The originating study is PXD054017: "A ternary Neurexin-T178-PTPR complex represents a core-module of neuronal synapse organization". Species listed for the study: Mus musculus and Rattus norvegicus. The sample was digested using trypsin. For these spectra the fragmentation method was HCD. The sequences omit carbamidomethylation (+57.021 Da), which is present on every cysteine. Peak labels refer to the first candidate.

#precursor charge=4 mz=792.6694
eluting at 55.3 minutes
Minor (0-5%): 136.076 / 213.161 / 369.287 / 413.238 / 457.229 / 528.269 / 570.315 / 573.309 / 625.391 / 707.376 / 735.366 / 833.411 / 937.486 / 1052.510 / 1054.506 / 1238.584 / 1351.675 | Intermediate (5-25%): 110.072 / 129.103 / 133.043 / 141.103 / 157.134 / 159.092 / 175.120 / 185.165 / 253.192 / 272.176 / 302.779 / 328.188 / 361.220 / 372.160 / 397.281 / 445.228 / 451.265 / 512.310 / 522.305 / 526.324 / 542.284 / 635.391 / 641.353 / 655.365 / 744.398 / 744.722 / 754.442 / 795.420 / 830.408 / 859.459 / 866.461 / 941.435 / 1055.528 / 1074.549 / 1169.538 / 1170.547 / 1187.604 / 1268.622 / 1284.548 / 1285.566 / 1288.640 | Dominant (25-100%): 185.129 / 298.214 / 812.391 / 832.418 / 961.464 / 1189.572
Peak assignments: no ion series assigned
Candidates, best first: unidentified
Precursor neutral mass: 3166.648 Da